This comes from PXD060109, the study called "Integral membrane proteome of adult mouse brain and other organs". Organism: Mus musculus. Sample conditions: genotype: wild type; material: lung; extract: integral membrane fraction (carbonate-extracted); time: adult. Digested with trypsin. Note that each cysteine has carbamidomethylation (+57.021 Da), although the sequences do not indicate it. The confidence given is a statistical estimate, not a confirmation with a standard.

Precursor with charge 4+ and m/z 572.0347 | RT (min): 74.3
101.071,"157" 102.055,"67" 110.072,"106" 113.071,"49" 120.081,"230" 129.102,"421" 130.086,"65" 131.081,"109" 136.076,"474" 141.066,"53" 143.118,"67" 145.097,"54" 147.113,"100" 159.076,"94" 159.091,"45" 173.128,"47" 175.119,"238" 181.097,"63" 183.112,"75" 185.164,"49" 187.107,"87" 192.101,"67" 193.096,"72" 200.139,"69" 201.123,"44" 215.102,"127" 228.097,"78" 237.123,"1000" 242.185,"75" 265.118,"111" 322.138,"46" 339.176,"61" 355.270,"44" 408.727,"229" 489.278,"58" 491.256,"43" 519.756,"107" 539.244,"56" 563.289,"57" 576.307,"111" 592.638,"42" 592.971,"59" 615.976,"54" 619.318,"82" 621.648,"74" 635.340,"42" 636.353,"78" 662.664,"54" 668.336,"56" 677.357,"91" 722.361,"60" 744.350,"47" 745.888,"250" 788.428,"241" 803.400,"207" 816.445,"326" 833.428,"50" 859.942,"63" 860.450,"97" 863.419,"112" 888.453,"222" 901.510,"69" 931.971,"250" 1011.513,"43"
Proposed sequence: TYGTSGLDNRPLFGETSAKDR (99%)
Modifications: none
Chemical formula: C97H153N29O35
Intensity explained: 53%
Cleavages seen: 12 of 20
Neutral mass: 2284.110 Da
Order taken from the database: T1-Y2, N9-F13, G14-E15, A18-D20
Fragment annotation:
  237.123 a2
  136.076 imm(Y)
  745.888 y13²⁺
  931.971 y17²⁺
  175.119 y1
  120.081 imm(F)
  888.453 y16²⁺
  803.400 y14²⁺
  863.419 y8
  265.118 b2
  576.307 y5
  131.081 int(GT-CO)
  860.450 y15²⁺+i
  159.076 int(GT)
  677.357 y6
  621.648 y17³⁺
  200.139 int(AK)
  102.055 imm(E)
  859.942 y15²⁺
  592.971 y16³⁺+i
  489.278 y4
  141.066 int(GT-H2O)
  322.138 b3
  592.638 y16³⁺